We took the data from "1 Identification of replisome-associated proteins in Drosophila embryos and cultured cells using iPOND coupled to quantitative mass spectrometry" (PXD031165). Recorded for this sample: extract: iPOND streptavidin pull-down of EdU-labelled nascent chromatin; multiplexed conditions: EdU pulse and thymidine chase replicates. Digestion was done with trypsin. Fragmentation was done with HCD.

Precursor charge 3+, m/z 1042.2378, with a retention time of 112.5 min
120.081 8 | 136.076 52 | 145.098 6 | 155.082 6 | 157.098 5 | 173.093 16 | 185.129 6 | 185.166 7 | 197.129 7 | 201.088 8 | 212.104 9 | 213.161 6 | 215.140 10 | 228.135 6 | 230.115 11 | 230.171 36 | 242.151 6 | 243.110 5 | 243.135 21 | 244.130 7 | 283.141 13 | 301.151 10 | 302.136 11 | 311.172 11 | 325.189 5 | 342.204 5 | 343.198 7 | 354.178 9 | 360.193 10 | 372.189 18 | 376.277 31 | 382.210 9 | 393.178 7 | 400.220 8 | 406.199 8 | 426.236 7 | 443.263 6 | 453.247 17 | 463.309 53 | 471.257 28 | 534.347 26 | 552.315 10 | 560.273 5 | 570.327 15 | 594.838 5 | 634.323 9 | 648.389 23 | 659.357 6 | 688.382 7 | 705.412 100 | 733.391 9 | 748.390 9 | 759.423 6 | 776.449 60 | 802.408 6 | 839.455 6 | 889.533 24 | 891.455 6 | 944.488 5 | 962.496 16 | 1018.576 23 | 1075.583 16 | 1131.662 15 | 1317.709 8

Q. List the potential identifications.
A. VGATAAVYSAAILEYLTAEVLELAGNASK[TMT6plex]
ID confidence: 0.99

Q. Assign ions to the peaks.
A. {"imm. Y": 136.076, "AT-CO internal": 145.098, "AT-H2O internal": 155.082, "b2": 157.098, "AT internal": 173.093, "AI internal": 185.129, "VL-CO internal": 185.166, "LT-H2O internal": 197.129, "AE internal": 201.088, "GAT-H2O internal": 212.104, "VL internal": 213.161, "LT internal": 215.140, "b3": 228.135, "GAT internal": 230.115, "whole tag": 230.171, "AAV internal": 242.151, "AGN internal": 243.110, "LE internal": 243.135, "ATA internal": 244.130, "GATA internal": 301.151, "TAE internal": 302.136, "b4-H2O": 311.172, "EVL internal": 342.204, "TAAV internal": 343.198, "y1": 376.277, "b5-H2O": 382.210, "YSAA internal": 393.178, "b5": 400.220, "LEY internal": 406.199, "a6": 443.263, "b6-H2O": 453.247, "y2": 463.309, "b6": 471.257, "y3": 534.347, "b7-H2O": 552.315, "b7": 570.327, "y4": 648.389, "y5-NH3": 688.382, "y5": 705.412, "b8": 733.391, "y6-NH3": 759.423, "y6": 776.449, "b9-H2O": 802.408, "y7": 889.533, "b10": 891.455, "b11-H2O": 944.488, "b11": 962.496, "y8": 1018.576, "b12": 1075.583, "y9": 1131.662, "b14": 1317.709}

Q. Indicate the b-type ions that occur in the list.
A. b2, b3, b5, b6, b7, b8, b10, b11, b12 and b14.

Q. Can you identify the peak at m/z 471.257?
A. m/z 471.257 is due to b6, that is, the first 6 residues (VGATAA), charge 1+.

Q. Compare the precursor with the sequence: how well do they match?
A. Theoretical m/z = 1042.2375, thus error = +0.3 ppm.

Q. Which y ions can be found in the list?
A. y1, y2, y3, y4, y5, y6, y7, y8 and y9.